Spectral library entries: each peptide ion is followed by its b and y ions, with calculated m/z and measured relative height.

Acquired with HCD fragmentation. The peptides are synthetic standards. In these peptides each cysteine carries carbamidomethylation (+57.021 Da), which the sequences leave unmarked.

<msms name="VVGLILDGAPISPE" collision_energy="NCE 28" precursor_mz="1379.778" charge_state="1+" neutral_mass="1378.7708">
<mz>148.0604 199.1441 245.1132 256.1656 332.1452 369.2496 445.2293 482.3337 542.2820 595.4178 613.3192 670.3406 710.4447 767.4662 785.3676 838.5033 898.4517 935.5560 1011.5357 1048.6401 1135.6721 1181.6412</mz>
<intensity>1 1 29 4 33 13 1 18 100 8 10 3 10 8 2 49 6 6 1 7 6 1</intensity>
<ion>"y1" "b2" "y2" "b3" "y3" "b4" "y4" "b5" "y5" "b6" "y6" "y7" "b7" "b8" "y8" "b9" "y9" "b10" "y10" "b11" "b12" "y12"</ion>
</msms>

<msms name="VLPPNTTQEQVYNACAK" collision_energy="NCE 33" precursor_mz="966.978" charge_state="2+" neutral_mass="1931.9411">
<mz>147.1128 213.1598 218.1499 310.2125 378.1806 449.2177 563.2606 706.8274 726.3239 763.8488 812.3752 825.3923 860.9016 917.4436 953.4509 1082.4935 1210.5521 1311.5997 1412.6475 1526.6904 1623.7432 1720.7959</mz>
<intensity>2 3 4 1 6 5 4 1 6 1 6 2 100 1 3 3 2 2 1 1 1 1</intensity>
<ion>"y1" "b2" "y2" "b3" "y3" "y4" "y5" "y12++" "y6" "y13++" "y14++" "y7" "y15++" "y16++" "y8" "y9" "y10" "y11" "y12" "y13" "y14" "y15"</ion>
</msms>

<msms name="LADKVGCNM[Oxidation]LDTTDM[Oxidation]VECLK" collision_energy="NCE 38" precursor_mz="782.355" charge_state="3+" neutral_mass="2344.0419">
<mz>147.1128 185.1284 260.1969 300.1554 420.2275 428.2504 527.3188 549.2701 648.3385 744.3709 795.3739 858.4138 910.4009 1011.4485 1112.4962 1227.5232</mz>
<intensity>76 73 34 29 100 17 50 78 51 20 36 32 33 16 16 15</intensity>
<ion>"y1" "b2" "y2" "b3" "y3" "b4" "b5" "y4" "y5" "b7" "y6" "b8" "y7" "y8" "y9" "y10"</ion>
</msms>

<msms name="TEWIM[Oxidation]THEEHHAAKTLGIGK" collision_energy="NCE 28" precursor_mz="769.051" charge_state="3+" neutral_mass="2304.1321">
<mz>147.1128 204.1343 231.0975 244.1656 417.1768 498.3035 530.2609 566.8329 677.2963 764.4050 814.9288 858.5407 888.4465 944.9885 1038.0282 1051.5099 1310.5470</mz>
<intensity>17 19 67 51 73 39 13 38 14 48 74 41 100 64 70 17 18</intensity>
<ion>"y1" "y2" "b2" "y5++" "b3" "y10++" "b4" "y11++" "b5" "y14++" "y15++" "y9" "y16++" "y17++" "y18++" "b18++" "b10"</ion>
</msms>

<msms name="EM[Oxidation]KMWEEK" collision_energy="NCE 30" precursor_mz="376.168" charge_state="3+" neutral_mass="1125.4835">
<mz>147.1128 276.1554 405.1980 425.7100 499.2277 591.2773 722.3000 722.3178</mz>
<intensity>100 66 47 20 7 71 21 21</intensity>
<ion>"y1" "y2" "y3" "y6++" "y7++" "y4" "b5" "y5"</ion>
</msms>

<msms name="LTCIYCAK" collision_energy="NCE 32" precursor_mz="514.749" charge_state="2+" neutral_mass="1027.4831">
<mz>147.1128 215.1390 218.1499 271.1256 375.1697 378.1806 407.6830 458.2068 541.2439 654.3279 814.3586 915.4063</mz>
<intensity>6 25 9 1 10 33 16 8 76 54 100 43</intensity>
<ion>"y1" "b2" "y2" "y4++" "b3" "y3" "y6++" "y7++" "y4" "y5" "y6" "y7"</ion>
</msms>

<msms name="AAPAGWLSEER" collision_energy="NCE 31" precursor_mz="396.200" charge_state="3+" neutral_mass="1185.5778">
<mz>143.0815 175.1190 304.1616 433.2041 520.2361 633.3203 819.3995 876.4210 947.4581</mz>
<intensity>67 60 100 11 69 75 15 83 58</intensity>
<ion>"b2" "y1" "y2" "y3" "y4" "y5" "y6" "y7" "y8"</ion>
</msms>

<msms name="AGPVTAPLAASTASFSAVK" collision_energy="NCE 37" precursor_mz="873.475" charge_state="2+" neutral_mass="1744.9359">
<mz>129.0659 147.1128 226.1186 246.1812 317.2183 325.1870 404.2504 426.2347 497.2718 520.2745 551.3188 594.3246 638.3508 709.3879 810.4356 897.4677 968.5048 1039.5419 1152.6259 1249.6787 1320.7158 1421.7634</mz>
<intensity>11 26 88 16 15 30 26 17 18 8 22 24 37 29 28 33 30 38 11 100 17 15</intensity>
<ion>"b2" "y1" "b3" "y2" "y3" "b4" "y4" "b5" "b6" "y11++" "y5" "b7" "y6" "y7" "y8" "y9" "y10" "y11" "y12" "y13" "y14" "y15"</ion>
</msms>

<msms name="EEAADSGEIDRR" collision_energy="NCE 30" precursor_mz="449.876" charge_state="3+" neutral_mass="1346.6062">
<mz>166.1137 175.1190 259.0925 280.1692 331.2201 373.2012 416.7172 474.2307 509.7492 545.2678 609.7891</mz>
<intensity>8 12 5 5 20 6 75 96 81 100 10</intensity>
<ion>"y2++" "y1" "b2" "y4++" "y2" "y6++" "y7++" "y8++" "y9++" "y10++" "y11++"</ion>
</msms>